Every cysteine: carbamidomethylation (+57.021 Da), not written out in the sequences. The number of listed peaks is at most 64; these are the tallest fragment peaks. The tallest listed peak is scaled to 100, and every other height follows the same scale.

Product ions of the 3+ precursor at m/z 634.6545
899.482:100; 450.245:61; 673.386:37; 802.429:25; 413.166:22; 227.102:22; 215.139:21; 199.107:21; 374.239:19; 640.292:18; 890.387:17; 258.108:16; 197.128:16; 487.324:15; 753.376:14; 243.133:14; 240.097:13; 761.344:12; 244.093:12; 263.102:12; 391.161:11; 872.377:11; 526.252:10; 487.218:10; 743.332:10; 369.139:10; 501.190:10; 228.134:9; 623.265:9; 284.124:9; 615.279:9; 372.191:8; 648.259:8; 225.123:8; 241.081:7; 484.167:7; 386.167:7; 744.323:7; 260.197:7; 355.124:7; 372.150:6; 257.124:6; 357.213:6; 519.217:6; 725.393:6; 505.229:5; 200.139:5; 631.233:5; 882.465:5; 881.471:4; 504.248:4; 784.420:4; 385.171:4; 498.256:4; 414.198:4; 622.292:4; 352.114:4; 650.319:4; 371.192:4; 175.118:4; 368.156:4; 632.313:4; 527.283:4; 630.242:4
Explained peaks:
- y2 +IK, 260.197
- y3 +N, 374.239
- y4 +I, 487.324
- y6 +GE, 673.386
- y7 +E, 802.429
- y8 +P, 899.482
- y8++, 450.245
- b2 +EL, 243.133
- b4 +FD, 505.229
- b6 +QQ, 761.344
- b7 +E, 890.387
- y3-NH3, 357.213
- y7-H2O, 784.420
- y8-H2O, 881.471
- b2-H2O, 225.123
- b3-H2O, 372.191
- b4-H2O, 487.218
- b5-H2O, 615.279
- b6-H2O, 743.332
- b6-NH3, 744.323
- b7-H2O, 872.377
- a2, 215.139
- int(PE-CO), 199.107
- int(IN-CO), 200.139
- int(PE), 227.102
- int(IN), 228.134
- int(QE-H2O), 240.097
- int(DQ), 244.093
- int(QQ), 257.124
- int(QE), 258.108
- int(FD), 263.102
- int(PEG), 284.124
- int(QQE-H2O), 368.156
- int(QEI), 371.192
- int(DQQ), 372.150
- int(QQE), 386.167
- int(FDQ), 391.161
- int(PEGE), 413.166
- int(GEIN), 414.198
- int(DQQE), 501.190
- int(LFDQ), 504.248
- int(FDQQ), 519.217
- int(PEGEI), 526.252
- int(PEGEIN), 640.292
First choice: ELFDQQEIPEGEINIK (near certain, 99%)
Mods: none; Molecular formula: C84H132N20O30; Calculated monoisotopic mass: 1900.9418 Da; Precursor error: -0.1 ppm; Share of listed intensity explained: 83%; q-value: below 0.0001; From protein: Cytochrome c oxidase subunit 2 (ctaC, Q5LNX7); Residues: 116-131; Observed mass: 1900.942 Da; Order taken from the database: E1-L2, F3-D4, G11-E12, I15-K16

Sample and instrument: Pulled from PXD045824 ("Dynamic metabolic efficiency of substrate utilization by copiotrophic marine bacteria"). Organisms in this study: Alteromonas macleodii and Ruegeria pomeroyi DSS-3. Experimental condition: strain: DSS-3; material: cells; medium: acetate. The protease used was trypsin. Instrument | Orbitrap Fusion.